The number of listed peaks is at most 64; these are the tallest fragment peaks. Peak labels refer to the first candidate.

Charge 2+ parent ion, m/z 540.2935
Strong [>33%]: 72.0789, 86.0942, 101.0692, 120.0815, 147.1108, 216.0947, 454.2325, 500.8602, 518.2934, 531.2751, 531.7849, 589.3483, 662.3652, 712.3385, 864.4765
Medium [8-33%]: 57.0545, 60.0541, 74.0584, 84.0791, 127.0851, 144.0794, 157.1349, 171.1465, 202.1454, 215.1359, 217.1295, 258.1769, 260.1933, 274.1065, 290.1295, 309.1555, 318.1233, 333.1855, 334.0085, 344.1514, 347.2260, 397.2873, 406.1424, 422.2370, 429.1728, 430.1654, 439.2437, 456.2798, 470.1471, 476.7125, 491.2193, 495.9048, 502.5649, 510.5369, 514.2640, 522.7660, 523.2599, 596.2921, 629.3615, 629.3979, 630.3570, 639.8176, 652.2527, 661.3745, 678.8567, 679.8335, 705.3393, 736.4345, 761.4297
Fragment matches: 147.1108 y1 | 260.1933 y2 | 347.2260 y3 | 589.3483 y5 | 864.4765 y7 | 216.0947 b2 | 344.1514 b3 | 491.2193 b4 | 74.0584 a1 | 531.2751 precursor-18^2+ | 84.0791 K-17 immonium | 86.0942 L/I immonium | 101.0692 Q immonium | 120.0815 F immonium
Proposed sequence: TNQFLESLK
Probability correct: 99%
Mods: none | Elemental formula: C48H78N12O16 | Theoretical neutral mass: 1078.5659 Da | Precursor error: +6.1 ppm | Backbone bonds with an ion: 6 of 8 | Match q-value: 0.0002

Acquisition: Sample species: Morus alba. Recorded for this sample: material: suspension culture cells; extract: total protein, phenol extraction, tryptic digest. The proteins were cleaved with trypsin. The instrument in this experiment was 6550 iFunnel Q-TOF LC/MS; ions were fragmented by CID.